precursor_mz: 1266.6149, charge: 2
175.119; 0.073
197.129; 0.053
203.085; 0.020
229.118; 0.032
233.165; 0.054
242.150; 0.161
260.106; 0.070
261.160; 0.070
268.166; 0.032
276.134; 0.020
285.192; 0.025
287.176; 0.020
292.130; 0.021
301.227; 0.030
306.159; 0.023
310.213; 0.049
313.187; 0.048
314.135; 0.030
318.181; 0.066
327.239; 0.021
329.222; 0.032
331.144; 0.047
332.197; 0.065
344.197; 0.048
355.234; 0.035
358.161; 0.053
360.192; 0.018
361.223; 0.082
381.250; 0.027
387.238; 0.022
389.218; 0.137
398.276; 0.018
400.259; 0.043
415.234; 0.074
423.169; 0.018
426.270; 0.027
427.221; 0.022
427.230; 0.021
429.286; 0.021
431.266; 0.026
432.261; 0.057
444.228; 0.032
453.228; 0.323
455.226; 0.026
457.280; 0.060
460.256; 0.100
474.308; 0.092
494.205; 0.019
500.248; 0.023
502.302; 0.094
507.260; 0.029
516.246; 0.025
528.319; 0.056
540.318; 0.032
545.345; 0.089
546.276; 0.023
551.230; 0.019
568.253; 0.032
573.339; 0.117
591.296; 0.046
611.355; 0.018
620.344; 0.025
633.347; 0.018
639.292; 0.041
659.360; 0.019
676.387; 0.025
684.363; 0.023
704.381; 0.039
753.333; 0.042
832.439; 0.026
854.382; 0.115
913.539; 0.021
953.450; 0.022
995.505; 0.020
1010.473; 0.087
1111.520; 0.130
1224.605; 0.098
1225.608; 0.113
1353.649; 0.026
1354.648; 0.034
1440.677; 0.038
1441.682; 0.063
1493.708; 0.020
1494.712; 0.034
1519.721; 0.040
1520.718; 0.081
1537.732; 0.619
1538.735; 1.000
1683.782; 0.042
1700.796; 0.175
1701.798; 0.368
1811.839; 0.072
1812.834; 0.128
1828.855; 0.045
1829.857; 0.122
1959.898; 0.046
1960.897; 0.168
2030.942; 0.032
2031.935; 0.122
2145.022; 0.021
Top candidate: AGLFLAMQYPSEITGVTNADFMR (confidence 0.99)
PTMs: none
Formula: C113H174N28O34S2
Precursor mass error: -1.4 ppm
Backbone bonds with an ion: 20 of 22
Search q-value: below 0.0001
Order not fixed by the main ion series: A1-L3
Labelled peaks: 175.119 [y1] | 242.150 [b3] | 306.159 [y2] | 314.135 [internal PSE] | 318.181 [internal GLF] | 331.144 [internal AMQ] | 332.197 [internal FLA] | 361.223 [a4] | 389.218 [b4] | 423.169 [internal MQY] | 427.221 [internal PSEI] | 431.266 [internal GLFL] | 444.228 [internal LAMQ] | 453.228 [y3] | 474.308 [a5] | 494.205 [internal AMQY] | 502.302 [b5] | 545.345 [a6] | 551.230 [y4-NH3] | 568.253 [y4] | 573.339 [b6] | 639.292 [y5] | 676.387 [a7] | 704.381 [b7] | 753.333 [y6] | 832.439 [b8] | 854.382 [y7] | 953.450 [y8] | 995.505 [b9] | 1010.473 [y9] | 1111.520 [y10] | 1224.605 [y11] | 1225.608 [y11 isotope] | 1353.649 [y12] | 1354.648 [y12 isotope] | 1440.677 [y13] | 1441.682 [y13 isotope] | 1519.721 [y14-H2O] | 1520.718 [y14-NH3] | 1537.732 [y14] | 1538.735 [y14 isotope] | 1683.782 [y15-NH3] | 1700.796 [y15] | 1811.839 [y16-NH3] | 1812.834 [y16-NH3 isotope] | 1828.855 [y16] | 1959.898 [y17] | 2030.942 [y18]

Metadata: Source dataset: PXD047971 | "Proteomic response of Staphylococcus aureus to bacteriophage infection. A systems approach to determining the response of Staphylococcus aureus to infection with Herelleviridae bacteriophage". Organism: Staphylococcus aureus. Cells were lysed with lysostaphin and deoxycholate, reduced with TCEP, alkylated with chloroacetamide, precipitated with chloroform-methanol, digested with trypsin and desalted on C18. Analysis was by nanoLC reversed-phase C18 on a Q Exactive HF-X with nano-ESI. Conditions of this sample: strain: SA191REV (sequence type 239); material: cells; medium: LB. Peptides were produced with trypsin as the protease.